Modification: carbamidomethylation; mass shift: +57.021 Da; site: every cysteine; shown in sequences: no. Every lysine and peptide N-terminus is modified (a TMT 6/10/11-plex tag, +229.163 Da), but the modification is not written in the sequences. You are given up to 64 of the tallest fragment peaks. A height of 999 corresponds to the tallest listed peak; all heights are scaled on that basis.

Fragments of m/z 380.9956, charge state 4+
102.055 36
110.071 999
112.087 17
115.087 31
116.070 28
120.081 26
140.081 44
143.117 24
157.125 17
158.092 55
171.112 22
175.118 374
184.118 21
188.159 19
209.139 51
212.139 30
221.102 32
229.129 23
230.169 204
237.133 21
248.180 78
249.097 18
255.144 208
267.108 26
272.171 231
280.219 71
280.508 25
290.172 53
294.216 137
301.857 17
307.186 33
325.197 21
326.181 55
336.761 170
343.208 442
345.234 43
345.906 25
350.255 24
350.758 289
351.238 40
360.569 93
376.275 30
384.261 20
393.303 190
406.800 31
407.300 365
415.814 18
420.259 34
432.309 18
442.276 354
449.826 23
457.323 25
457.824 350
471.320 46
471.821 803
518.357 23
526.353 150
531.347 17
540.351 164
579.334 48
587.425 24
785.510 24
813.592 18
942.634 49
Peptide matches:
1. KLLEHVAPR (confidence 0.99)
Molecular formula: C64[13C]8H123N17[15N]2O16
Bonds covered: 8 of 8
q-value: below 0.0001
Organism: Mus musculus
Residues whose order the peaks leave open: none
Ion assignments:
Imm-E	102.055
Imm-H	110.071
Imm-R-17	112.087
int VA-28	143.117
y1-17	158.092
int VA	171.112
y1	175.118
int HV-28	209.139
cleaved tag	230.169
int HV	237.133
int EH-18	249.097
y2-17	255.144
int EH	267.108
y2	272.171
y5^2	290.172
b1^2	294.216
y3-18	325.197
y3-17	326.181
y3	343.208
b2^2	350.758
b5^3	360.569
b3^2	407.300
y4	442.276
b4^2	471.821
b5-18^2	531.347
b5^2	540.351
y5	579.334
b1	587.425
b3	813.592
b4	942.634

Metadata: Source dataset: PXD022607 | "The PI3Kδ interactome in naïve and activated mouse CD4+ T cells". Species: Mus musculus. Experimental condition: material: CD4+ T cell blasts; extract: streptavidin affinity purification; mixed: p110δ-AviTag vs control pull-down, unstimulated vs TCR-stimulated. The enzyme used for digestion was trypsin. Instrument: Q Exactive Plus, HCD.